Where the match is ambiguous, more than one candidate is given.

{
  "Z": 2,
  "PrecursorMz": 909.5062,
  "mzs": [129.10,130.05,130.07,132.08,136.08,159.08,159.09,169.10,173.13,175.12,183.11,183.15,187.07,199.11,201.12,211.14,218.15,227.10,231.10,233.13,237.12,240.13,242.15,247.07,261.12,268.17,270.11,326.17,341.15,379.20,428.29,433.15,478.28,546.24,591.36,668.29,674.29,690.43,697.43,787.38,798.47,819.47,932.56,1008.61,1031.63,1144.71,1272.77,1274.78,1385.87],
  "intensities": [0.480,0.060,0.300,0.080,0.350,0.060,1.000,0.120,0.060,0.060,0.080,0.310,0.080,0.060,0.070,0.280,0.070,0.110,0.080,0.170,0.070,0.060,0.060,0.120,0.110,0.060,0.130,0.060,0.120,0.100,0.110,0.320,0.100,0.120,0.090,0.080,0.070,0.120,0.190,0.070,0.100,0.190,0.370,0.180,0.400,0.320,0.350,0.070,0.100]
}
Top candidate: MDWLQLVLEVLVFGR
How sure: very strong
Other contenders: none in contention
Chemical formula: C86H136N20O21S | Theoretical neutral mass: 1816.9910 Da | Mass error: +3.8 ppm | Explained intensity: 46% | Cleavages seen: 11 of 14 | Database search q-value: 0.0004 | Neutral mass: 1816.998 Da | Stretches of unproven order: M1-D2, V12-G14
Peak annotations:
imm W	159.09
y9	1031.63
y8	932.56
y11	1272.77
b3	433.15
y10	1144.71
y7	819.47
b2	247.07
b4	546.24
y6	690.43
y4	478.28
y5	591.36
b5	674.29
b6	787.38
y1	175.12
internal-LQ	242.15

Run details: The sample was prepared from Mus musculus. Proteolytic enzyme: trypsin. Instrument of acquisition: Q Exactive.